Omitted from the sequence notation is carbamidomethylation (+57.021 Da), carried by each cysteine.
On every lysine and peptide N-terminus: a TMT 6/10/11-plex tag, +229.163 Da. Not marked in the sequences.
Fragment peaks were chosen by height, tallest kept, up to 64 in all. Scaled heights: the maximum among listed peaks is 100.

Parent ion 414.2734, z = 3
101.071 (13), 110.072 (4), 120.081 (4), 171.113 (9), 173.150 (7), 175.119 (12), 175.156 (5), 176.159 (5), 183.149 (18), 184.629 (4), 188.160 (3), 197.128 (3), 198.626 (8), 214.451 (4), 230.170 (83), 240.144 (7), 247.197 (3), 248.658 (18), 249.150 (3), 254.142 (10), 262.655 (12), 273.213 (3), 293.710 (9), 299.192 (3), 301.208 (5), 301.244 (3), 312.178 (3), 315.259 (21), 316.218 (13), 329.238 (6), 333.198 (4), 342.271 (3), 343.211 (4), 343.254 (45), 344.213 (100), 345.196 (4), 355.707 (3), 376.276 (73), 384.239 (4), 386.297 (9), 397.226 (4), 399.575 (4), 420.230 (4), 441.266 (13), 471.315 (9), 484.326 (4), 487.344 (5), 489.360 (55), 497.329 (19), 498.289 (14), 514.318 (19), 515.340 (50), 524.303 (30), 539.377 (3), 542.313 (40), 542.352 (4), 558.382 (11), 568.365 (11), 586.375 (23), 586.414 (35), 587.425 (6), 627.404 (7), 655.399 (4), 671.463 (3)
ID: NPTIPLK
ID confidence: confident, 98%
Intensity explained: 52%; Bonds covered: 6 of 6; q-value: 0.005; Organism: Mus musculus; Residues the ladder does not order: none
Annotated peaks: [(376.276, "y1 +K"), (489.360, "y2 +L"), (586.414, "y3 +P"), (293.710, "y3++"), (344.213, "b1 +N"), (441.266, "b2 +P"), (542.313, "b3 +T"), (655.399, "b4 +I"), (524.303, "b3-H2O"), (316.218, "a1"), (514.318, "a3"), (627.404, "a4"), (230.170, "whole tag")]

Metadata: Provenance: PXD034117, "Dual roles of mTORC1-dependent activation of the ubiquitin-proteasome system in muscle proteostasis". Sample species: Mus musculus. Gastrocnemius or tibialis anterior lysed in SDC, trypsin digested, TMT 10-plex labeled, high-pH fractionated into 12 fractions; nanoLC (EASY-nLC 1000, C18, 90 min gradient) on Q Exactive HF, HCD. Experimental condition: material: skeletal muscle. Proteins were subjected to digestion with trypsin. What were the spectra measured on? Q Exactive HF.